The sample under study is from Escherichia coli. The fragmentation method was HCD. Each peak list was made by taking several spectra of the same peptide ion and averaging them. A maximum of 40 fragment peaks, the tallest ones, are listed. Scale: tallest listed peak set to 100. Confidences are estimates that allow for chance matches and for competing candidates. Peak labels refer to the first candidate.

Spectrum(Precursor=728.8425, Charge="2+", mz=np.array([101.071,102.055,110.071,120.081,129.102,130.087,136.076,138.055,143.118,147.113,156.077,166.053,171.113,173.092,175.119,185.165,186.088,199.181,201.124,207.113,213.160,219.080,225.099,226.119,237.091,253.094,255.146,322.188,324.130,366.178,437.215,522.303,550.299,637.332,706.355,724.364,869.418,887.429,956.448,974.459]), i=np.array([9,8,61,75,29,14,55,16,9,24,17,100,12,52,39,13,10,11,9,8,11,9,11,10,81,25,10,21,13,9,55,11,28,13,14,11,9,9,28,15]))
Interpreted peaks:
166.053 y1
237.091 y2
322.188 b3
437.215 b4
550.299 b5
637.332 b6
724.364 b7
887.429 b8
974.459 b9
102.055 y1-CH4SO
173.092 y2-CH4SO
219.080 y2-H2O
706.355 b7-H2O
869.418 b8-H2O
956.448 b9-H2O
522.303 a5
143.118 int(VA-CO)
171.113 int(VA)
201.124 int(IS)
225.099 int(HD-CO)
253.094 int(HD)
324.130 int(AHD)
366.178 int(HDI)
110.071 Imm-H
120.081 Imm-F
136.076 Imm-Y
Assignment: IAHDISSYSFVAM[Oxidation]
Conf.: 99%
Calculated mass: 1455.6704 Da
Intensity explained: 77%
Protein match: Enoyl-[acyl-carrier-protein] reductase [NADH] FabI (fabI, P0AEK4)
Order not shown by the fragments: I1-H3, F10-V11